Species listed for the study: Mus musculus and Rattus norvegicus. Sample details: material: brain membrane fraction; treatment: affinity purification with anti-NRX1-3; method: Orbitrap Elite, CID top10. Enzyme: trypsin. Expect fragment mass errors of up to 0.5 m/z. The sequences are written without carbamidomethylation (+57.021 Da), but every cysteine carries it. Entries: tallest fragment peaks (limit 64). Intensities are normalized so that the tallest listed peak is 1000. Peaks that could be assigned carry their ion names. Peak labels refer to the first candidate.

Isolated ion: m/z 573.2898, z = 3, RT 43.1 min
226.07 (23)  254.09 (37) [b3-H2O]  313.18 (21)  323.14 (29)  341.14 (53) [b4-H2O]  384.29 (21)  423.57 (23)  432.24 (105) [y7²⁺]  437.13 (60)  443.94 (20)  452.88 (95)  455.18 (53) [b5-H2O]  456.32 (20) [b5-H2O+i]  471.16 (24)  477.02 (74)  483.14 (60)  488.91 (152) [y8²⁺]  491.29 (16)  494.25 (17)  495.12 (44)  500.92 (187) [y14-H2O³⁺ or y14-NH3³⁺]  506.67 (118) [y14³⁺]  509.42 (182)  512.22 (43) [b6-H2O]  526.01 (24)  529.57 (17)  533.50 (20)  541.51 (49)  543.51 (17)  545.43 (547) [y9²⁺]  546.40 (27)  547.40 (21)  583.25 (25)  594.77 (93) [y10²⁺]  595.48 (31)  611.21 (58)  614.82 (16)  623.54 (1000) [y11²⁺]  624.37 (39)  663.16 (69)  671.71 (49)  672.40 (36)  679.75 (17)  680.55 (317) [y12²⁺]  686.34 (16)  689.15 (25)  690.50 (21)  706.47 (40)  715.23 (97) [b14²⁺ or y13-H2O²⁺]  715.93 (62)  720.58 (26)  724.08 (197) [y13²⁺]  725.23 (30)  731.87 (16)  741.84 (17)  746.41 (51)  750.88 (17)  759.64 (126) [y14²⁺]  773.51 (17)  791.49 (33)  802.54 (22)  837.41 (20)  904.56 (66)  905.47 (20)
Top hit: EAASNGVLIQMEKGDR 99%
Mods: none; Mass error: +0.6 ppm; Bond coverage: 8 of 15; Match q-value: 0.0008; Neutral mass: 1716.848 Da